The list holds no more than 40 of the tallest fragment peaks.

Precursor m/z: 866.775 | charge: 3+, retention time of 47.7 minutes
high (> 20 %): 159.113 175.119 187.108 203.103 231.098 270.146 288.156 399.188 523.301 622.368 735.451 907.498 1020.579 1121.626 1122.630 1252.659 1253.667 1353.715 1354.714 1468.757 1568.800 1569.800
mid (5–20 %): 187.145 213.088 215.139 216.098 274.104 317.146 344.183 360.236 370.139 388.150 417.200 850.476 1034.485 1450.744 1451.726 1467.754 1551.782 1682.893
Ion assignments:
y1 +R	175.119
y2 +K[Carbamidomethyl]	360.236
y3 +Y	523.301
y4 +V	622.368
y5 +I	735.451
y6 +D	850.476
y7 +G	907.498
y8 +L	1020.579
y9 +T	1121.626
y10 +M	1252.659
y11 +T	1353.715
y12 +N	1467.754
y13 +T	1568.800
b2 +SV	187.108
b3 +T	288.156
b4 +E	417.200
y12-NH3	1450.744
y13-NH3	1551.782
b3-H2O	270.146
b4-H2O	399.188
a2	159.113
internal TI-CO	187.145
internal TE-CO	203.103
internal TE-H2O	213.088
internal TI	215.139
internal TN	216.098
internal TE	231.098
internal GDT	274.104
internal TNT	317.146
internal TEL	344.183
y9 iso1	1122.630
y10 iso1	1253.667
y11 iso1	1354.714
Peptide matches:
1) SVTELNGDTITNTMTLGDIVYK[Carbamidomethyl]R	highly likely, 90%
Chemical formula: C110H184N30O40S
Matched intensity: 86%
Protein match: Fatty acid-binding protein, liver (Fabp1, P12710)
Organism: Mus musculus
Neutral mass: 2597.303 Da
Order not shown by the fragments: S1-V2, L5-I10

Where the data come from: The sample is from Mus musculus. Recorded for this sample: material: liver; extract: carbamyl-lysine peptide immunoenrichment. Enzyme: trypsin. Acquired on Orbitrap Fusion Lumos with HCD.